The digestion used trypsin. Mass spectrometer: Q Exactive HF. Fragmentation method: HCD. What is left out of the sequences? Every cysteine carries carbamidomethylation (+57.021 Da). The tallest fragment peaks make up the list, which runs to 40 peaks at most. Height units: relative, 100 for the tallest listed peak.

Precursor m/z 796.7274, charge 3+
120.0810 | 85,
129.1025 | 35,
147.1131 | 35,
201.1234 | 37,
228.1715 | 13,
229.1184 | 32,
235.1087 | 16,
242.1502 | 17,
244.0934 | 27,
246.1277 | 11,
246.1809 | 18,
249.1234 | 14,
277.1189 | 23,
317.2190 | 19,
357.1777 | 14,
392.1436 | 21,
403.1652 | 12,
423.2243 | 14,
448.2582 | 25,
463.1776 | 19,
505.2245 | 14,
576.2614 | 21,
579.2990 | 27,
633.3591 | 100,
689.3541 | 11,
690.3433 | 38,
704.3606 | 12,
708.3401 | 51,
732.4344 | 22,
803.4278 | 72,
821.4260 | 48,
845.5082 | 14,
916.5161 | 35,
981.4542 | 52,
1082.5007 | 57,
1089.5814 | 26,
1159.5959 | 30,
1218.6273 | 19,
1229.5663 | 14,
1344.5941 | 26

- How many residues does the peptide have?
  It has 20 residues.

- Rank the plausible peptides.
  VKADFELLQDFTCLEMMAVK
How sure: 0.99
Not ruled out: n/a

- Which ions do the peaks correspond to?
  {"F immonium": 120.08, "y1-H2O": 129.10, "y1": 147.11, "b2": 228.17, "int LQ": 242.15, "int QD": 244.09, "y2": 246.18, "int FT": 249.12, "int FE": 277.12, "y3": 317.22, "int LQD": 357.18, "int DFE": 392.14, "int CLE": 403.17, "y4": 448.26, "y5": 579.30, "b6": 690.34, "b12^2": 704.36, "y6": 708.34, "b7": 803.43, "y7": 821.43, "b8": 916.52, "y8": 981.45, "y9": 1082.50, "b10": 1159.60, "y10": 1229.57, "y11": 1344.59}

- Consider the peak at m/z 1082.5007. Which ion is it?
  Peak m/z 1082.5007 -> y9: the last 9 residues (TCLEMMAVK), charge 1+.

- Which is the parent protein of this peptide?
  BPI fold containing family A, member 2C (BSP30C, Q0PH99), residues 52 to 71.

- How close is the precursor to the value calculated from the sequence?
  The calculated value is m/z 796.7264, and the resulting error is +1.2 ppm.